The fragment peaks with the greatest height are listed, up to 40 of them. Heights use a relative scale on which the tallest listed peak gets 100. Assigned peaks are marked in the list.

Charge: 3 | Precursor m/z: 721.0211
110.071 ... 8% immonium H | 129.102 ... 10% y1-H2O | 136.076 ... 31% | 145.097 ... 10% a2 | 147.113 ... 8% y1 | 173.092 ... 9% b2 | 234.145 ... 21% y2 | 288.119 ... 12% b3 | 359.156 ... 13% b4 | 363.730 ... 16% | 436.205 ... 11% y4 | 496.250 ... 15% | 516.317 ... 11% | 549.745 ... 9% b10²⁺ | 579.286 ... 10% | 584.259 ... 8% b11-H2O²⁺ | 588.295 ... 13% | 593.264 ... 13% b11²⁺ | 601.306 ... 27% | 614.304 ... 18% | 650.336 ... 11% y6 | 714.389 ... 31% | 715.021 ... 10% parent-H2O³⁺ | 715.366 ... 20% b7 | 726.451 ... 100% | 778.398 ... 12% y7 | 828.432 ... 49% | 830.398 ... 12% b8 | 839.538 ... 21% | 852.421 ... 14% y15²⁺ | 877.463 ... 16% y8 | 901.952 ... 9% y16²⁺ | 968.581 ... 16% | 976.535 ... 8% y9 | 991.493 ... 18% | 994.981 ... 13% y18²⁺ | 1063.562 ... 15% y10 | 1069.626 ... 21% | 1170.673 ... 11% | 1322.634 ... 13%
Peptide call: ATDAVEKDMHSVVQTISDSK
Reliability: high, 99%
Next best: n/a
Modified residues: none | Molecular formula: C89H149N25O35S | Calculated mass: 2160.0369 Da | Precursor mass error: +2.1 ppm | Share of listed intensity explained: 39% | Backbone bonds with an ion: 14 of 19 | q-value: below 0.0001 | Species: Cellulophaga lytica
Probable co-eluting peptide: RQTNTINYTTELPLAQGIK (3+), giving 516.317 y5, 601.306 b5, 714.389 b6, 726.451 y7, 828.432 b7, 839.538 y8, 968.581 y9, 991.493 b8, 1069.626 y10, 1170.673 y11, 1322.634 b11

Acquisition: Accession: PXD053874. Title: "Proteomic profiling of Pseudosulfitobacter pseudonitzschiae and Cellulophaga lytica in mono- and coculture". The study covers Cellulophaga lytica and Pseudosulfitobacter pseudonitzschiae. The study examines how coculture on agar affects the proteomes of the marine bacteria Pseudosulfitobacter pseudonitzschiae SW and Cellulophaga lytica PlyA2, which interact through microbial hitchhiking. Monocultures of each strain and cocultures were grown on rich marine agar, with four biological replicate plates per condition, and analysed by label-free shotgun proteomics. Sample conditions: material: cells from agar colonies; medium: RMAR agar (1.2% agar). Protein digestion was performed with trypsin. Mass spectrometer Orbitrap Exploris 480, fragmentation HCD.